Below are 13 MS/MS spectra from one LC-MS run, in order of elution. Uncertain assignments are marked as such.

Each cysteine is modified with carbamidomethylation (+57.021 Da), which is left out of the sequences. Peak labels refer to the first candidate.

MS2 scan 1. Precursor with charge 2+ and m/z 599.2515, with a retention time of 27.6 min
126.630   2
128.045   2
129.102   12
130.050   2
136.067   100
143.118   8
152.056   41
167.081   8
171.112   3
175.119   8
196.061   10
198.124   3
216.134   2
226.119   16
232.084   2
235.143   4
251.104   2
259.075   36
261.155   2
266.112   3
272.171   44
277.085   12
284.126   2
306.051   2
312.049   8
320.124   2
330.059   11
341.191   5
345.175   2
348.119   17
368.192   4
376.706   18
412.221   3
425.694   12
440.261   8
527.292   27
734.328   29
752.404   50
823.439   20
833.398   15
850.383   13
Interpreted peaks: y1 (175.119) | internal PQ-CO (198.124) | internal PQ (226.119) | b2-H2O (259.075) | y2 (272.171) | b2 (277.085) | b3-CH4SO (284.126) | a3 (320.124) | y3-H3PO4 (341.191) | b3 (348.119) | y7-H3PO4^2 (376.706) | y8-H3PO4^2 (412.221) | y7^2 (425.694) | y4-H3PO4 (440.261) | y5-H3PO4 (527.292) | y7-H3PO4 (752.404) | y8-H3PO4 (823.439) | y7 (850.383)
Top hit: EM[+15.9949]APQSVS[+79.9663]PR
Confidence: confident
Cleavages seen: 4 of 9
Observed mass: 1196.488 Da
Residues whose order the peaks leave open: E1-M2, P4-S8

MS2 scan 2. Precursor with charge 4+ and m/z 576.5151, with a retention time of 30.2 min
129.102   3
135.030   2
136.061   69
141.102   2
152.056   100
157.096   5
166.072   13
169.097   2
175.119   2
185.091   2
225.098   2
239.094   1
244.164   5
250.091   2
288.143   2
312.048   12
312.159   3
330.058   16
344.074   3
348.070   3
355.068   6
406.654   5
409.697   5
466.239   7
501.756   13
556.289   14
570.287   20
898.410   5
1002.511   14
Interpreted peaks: y1-H2O (129.102) | y3-H3PO4^2 (157.096) | b2 (225.098) | y2 (244.164) | y7^2 (406.654) | b8^2 (409.697) | b9^2 (466.239) | b10^2 (501.756) | b11^2 (570.287) | y9-H3PO4 (898.410) | b10 (1002.511)
Top hit: HSASNLHALAHPAPSPGSCS[+79.9663]PK
Confidence: leaning
Alternatives: HSASNLHALAHPAPSPGS[+79.9663]CSPK, doubtful
Observed mass: 2302.031 Da

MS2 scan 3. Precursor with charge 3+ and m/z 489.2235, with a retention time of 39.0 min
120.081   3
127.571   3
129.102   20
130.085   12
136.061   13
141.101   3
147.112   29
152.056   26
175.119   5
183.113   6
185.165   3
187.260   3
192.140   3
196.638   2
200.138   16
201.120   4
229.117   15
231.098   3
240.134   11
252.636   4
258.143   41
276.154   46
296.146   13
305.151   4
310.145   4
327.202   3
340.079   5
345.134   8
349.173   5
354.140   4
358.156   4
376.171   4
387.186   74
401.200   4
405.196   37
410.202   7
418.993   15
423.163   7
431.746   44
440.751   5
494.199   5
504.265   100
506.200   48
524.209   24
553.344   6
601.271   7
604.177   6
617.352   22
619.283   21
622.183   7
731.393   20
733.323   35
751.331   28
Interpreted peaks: y1-H2O (129.102) | y1-NH3 (130.085) | y1 (147.112) | internal VE (229.117) | internal ET (231.098) | y4^2 (252.636) | y2-H2O (258.143) | y2 (276.154) | internal NIV (327.202) | b7-H3PO4^2 (376.171) | y3-H2O (387.186) | y3 (405.196) | b4-H3PO4 (423.163) | y4 (504.265) | b5-H3PO4 (524.209) | b5-H2O (604.177) | y5 (617.352) | b5 (622.183) | y6 (731.393) | b7-H3PO4 (751.331)
Top hit: SS[+79.9663]HETLNIVEEK
Confidence: tentative
Alternatives: S[+79.9663]SHETLNIVEEK, tentative
Observed mass: 1464.649 Da

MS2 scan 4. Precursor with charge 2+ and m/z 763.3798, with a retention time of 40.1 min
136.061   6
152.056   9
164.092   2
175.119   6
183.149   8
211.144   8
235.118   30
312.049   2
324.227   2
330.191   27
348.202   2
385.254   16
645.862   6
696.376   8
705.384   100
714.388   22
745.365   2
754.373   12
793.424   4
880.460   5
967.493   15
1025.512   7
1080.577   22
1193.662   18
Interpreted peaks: y1 (175.119) | internal PL-CO (183.149) | internal PL (211.144) | b2 (235.118) | internal PLL (324.227) | b3-H2O (330.191) | b3 (348.202) | y3 (385.254) | y13-H3PO4^2 (645.862) | precursor-H3PO4^2 (714.388) | precursor-H2O^2 (754.373) | y8-H3PO4 (793.424) | y9-H3PO4 (880.460) | y10-H3PO4 (967.493) | y11-H3PO4 (1080.577) | y12-H3PO4 (1193.662)
Top hit: HPLLSSGGPQS[+79.9663]PLR
Confidence: fairly confident
Cleavages seen: 4 of 13
Observed mass: 1524.745 Da
Residues whose order the peaks leave open: H1-P2, L4-S11, P12-L13

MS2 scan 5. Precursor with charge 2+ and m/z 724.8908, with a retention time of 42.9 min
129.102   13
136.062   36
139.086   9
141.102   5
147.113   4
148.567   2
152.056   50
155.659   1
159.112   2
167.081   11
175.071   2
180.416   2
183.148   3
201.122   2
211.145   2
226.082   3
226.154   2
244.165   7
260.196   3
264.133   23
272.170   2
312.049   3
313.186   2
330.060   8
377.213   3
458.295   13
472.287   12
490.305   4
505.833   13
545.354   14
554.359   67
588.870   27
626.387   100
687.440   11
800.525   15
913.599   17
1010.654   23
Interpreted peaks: y1-H2O (129.102) | y1 (147.113) | b2 (175.071) | internal PI-CO (183.148) | internal PI (211.145) | internal KP (226.154) | y2 (260.196) | y4 (458.295) | y9^2 (505.833) | y10-H2O^2 (545.354) | y10^2 (554.359) | y11-H3PO4^2 (588.870) | y6 (687.440) | y7 (800.525) | y8 (913.599) | y9 (1010.654)
Top hit: SSS[+79.9663]PPILTKPTLK
Confidence: confident
Cleavages seen: 9 of 12
Observed mass: 1447.767 Da
Residues whose order the peaks leave open: T8-K9, P10-T11

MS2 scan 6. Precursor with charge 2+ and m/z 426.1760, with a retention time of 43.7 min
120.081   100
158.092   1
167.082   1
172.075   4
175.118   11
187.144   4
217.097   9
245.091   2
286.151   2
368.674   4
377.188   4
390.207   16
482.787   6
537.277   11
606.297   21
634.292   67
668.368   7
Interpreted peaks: immonium F (120.081) | y1-NH3 (158.092) | y1 (175.118) | b2-H3PO4 (217.097) | precursor-H3PO4^2 (377.188) | y4 (390.207) | y5 (537.277)
Top hit: S[+79.9663]FFASGR
Confidence: fairly confident
Cleavages seen: 3 of 6
Observed mass: 850.337 Da
Residues whose order the peaks leave open: S1-F2, A4-G6

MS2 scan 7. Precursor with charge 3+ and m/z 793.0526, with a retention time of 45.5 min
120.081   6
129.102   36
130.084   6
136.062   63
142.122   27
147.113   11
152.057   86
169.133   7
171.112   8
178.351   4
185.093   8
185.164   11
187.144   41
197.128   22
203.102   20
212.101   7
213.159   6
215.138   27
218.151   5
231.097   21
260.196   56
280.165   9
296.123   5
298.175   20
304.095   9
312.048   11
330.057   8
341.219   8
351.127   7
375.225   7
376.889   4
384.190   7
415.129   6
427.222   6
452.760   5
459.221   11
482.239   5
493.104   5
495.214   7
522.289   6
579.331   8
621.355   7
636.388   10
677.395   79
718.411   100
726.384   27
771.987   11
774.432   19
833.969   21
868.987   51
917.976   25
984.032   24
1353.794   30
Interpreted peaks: immonium F (120.081) | y1-H2O (129.102) | y1 (147.113) | internal TT-H2O (185.093) | a2 (187.144) | b2-H2O (197.128) | internal TT (203.102) | b2 (215.138) | internal TE (231.097) | y2 (260.196) | b3-H2O (298.175) | y3 (375.225) | b4-H2O (427.222) | internal PVFD (459.221) | y4 (522.289) | y10-H3PO4^2 (579.331) | y5 (621.355) | y12-H3PO4^2 (677.395) | y6 (718.411) | y12^2 (726.384) | y16-H3PO4^2 (917.976) | y12-H3PO4 (1353.794)
Top hit: LTTEATQT[+79.9663]PVS[+79.9663]NKKPVFDLK
Confidence: leaning
Alternatives: LTTEAT[+79.9663]QTPVS[+79.9663]NKKPVFDLK, doubtful
Observed mass: 2376.136 Da

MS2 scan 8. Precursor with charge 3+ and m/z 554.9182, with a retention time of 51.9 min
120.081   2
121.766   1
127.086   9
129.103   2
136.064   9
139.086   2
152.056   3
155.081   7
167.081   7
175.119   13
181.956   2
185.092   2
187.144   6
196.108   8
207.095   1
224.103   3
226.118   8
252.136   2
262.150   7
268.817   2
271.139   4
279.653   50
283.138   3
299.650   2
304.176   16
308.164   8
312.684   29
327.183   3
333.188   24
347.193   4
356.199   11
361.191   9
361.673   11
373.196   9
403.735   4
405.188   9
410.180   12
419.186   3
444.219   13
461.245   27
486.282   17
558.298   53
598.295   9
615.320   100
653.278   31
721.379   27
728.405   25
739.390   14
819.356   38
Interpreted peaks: immonium F (120.081) | internal GP-CO (127.086) | internal GP (155.081) | internal PS-H2O (167.081) | y1 (175.119) | internal PS (185.092) | internal PQ (226.118) | y2 (262.150) | y5-NH3^2 (271.139) | y5^2 (279.653) | internal GPQ (283.138) | y6-NH3^2 (299.650) | b2 (304.176) | y6^2 (308.164) | y3 (333.188) | b3-H3PO4 (373.196) | b7-H3PO4^2 (419.186) | y4-NH3 (444.219) | y4 (461.245) | b4-H3PO4 (486.282) | y5 (558.298) | y6-NH3 (598.295) | y6 (615.320) | b5-H3PO4 (653.278) | y7 (728.405)
Top hit: RFS[+79.9663]LS[+79.9663]PSLGPQASR
Confidence: fairly confident
Cleavages seen: 8 of 13
Observed mass: 1661.733 Da
Residues whose order the peaks leave open: R1-F2, S3-S7

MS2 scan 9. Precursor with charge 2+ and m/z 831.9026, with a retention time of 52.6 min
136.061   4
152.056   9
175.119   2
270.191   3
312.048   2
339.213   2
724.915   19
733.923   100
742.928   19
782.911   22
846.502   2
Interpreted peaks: y1 (175.119) | b2 (270.191) | b3-H3PO4 (339.213) | precursor-H3PO4^2 (782.911) | y8 (846.502)
Top hit: RLS[+79.9663]NVS[+79.9663]LTGVSTIR
Confidence: leaning
Alternatives: RLS[+79.9663]NVSLTGVS[+79.9663]TIR, doubtful
Observed mass: 1661.791 Da

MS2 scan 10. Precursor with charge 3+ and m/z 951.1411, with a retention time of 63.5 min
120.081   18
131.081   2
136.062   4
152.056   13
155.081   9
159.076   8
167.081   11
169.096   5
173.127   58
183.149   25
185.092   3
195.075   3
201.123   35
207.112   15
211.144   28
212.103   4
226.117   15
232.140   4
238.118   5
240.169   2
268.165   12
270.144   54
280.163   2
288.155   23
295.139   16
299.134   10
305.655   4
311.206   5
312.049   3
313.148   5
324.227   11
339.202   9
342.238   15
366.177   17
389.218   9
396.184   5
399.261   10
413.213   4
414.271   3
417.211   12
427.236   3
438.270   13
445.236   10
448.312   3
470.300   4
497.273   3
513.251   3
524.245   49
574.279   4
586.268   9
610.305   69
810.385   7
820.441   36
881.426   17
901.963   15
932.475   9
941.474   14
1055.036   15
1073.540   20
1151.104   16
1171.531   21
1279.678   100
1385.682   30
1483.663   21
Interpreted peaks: immonium F (120.081) | internal PG (155.081) | internal PS-H2O (167.081) | internal PA (169.096) | a2 (173.127) | internal PI-CO (183.149) | internal PS (185.092) | b2 (201.123) | internal PI (211.144) | internal NP (212.103) | internal QP (226.117) | y2 (232.140) | internal LPG (268.165) | b3-H2O (270.144) | b3 (288.155) | internal SQP-H2O (295.139) | y6^2 (305.655) | internal SQP (313.148) | internal PIL (324.227) | b4-H2O (417.211) | internal PILN (438.270) | y9-H3PO4^2 (445.236) | internal PALSQ (497.273) | y5 (513.251) | y11^2 (586.268) | y6 (610.305) | y8 (820.441) | y19-H3PO4^2 (941.474) | y21-H3PO4^2 (1055.036) | y11-H3PO4 (1073.540) | y11 (1171.531) | y14-H3PO4 (1385.682) | y14 (1483.663)
Top hit: SLSFPILNPALSQPSQPSS[+79.9663]PLPGSHGR
Confidence: fairly confident
Cleavages seen: 8 of 26
Observed mass: 2850.401 Da
Residues whose order the peaks leave open: S1-L2, F4-Q13, P14-Q16, P17-S19, P20-L21, G23-H25, G26-R27

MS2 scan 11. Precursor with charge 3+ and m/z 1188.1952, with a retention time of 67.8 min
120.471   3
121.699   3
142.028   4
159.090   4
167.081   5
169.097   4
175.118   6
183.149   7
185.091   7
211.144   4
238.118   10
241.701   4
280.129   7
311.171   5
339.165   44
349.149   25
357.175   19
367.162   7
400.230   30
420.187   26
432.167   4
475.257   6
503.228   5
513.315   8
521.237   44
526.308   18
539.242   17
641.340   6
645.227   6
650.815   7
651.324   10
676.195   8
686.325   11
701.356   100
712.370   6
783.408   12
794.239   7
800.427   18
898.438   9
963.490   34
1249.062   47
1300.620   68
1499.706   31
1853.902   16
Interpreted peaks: immonium W (159.090) | y1 (175.118) | b3-H3PO4 (280.129) | internal AAPA (311.171) | internal PSAT (357.175) | b4-H3PO4 (367.162) | y4 (526.308) | b6-H3PO4 (539.242) | y5 (641.340) | internal PGENCS (645.227) | y12^2 (650.815) | y13^2 (686.325) | y6 (712.370) | y7 (783.408) | y8 (898.438) | y12 (1300.620) | y15 (1499.706) | y18 (1853.902)
Top hit: [+42.0106]-S[+79.9663]APSATPIFAPGENCSPAWGAAPAAYDAADTHLR
Confidence: doubtful
Alternatives: [+42.0106]-SAPSATPIFAPGENCS[+79.9663]PAWGAAPAAYDAADTHLR, doubtful; [+42.0106]-SAPSAT[+79.9663]PIFAPGENCSPAWGAAPAAYDAADTHLR, doubtful; [+42.0106]-SAPS[+79.9663]ATPIFAPGENCSPAWGAAPAAYDAADTHLR, doubtful
Observed mass: 3561.564 Da

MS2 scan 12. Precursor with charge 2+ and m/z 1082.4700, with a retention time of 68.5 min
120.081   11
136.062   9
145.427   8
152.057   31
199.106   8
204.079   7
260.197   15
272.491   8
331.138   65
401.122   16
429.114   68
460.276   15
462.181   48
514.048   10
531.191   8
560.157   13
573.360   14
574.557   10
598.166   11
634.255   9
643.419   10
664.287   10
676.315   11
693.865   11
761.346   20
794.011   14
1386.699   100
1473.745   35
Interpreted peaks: immonium F (120.081) | internal PT (199.106) | y2 (260.197) | b3-H3PO4 (331.138) | a3 (401.122) | b3 (429.114) | y4 (460.276) | b4-H3PO4 (462.181) | b4 (560.157) | y5 (573.360) | y13^2 (693.865) | y13 (1386.699) | y14 (1473.745)
Top hit: S[+79.9663]FNMMSPTGDNSELLAEIK
Confidence: fairly confident
Cleavages seen: 7 of 18
Observed mass: 2162.925 Da
Residues whose order the peaks leave open: S1-N3, P7-L14, A16-E17, I18-K19

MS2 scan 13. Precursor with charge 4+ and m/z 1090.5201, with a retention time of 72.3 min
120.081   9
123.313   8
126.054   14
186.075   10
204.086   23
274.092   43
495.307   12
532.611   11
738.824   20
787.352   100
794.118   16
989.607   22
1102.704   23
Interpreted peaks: b9^2 (495.307) | y12^2 (738.824) | y13^2 (787.352) | b9 (989.607) | b10 (1102.704)
Top hit: RPAVLPLLELVGESGNNTSTDGS[+79.9663]LPSTPPPAEEEEDELYR
Confidence: doubtful
Alternatives: RPAVLPLLELVGES[+79.9663]GNNTSTDGSLPSTPPPAEEEEDELYR, doubtful; RPAVLPLLELVGESGNNTS[+79.9663]TDGSLPSTPPPAEEEEDELYR, doubtful; RPAVLPLLELVGESGNNTSTDGSLPST[+79.9663]PPPAEEEEDELYR, doubtful
Observed mass: 4358.051 Da

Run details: The sample was prepared from Homo sapiens. Sample conditions: material: cancer cell line. The proteins underwent trypsin digestion. Data were collected on Q Exactive Plus.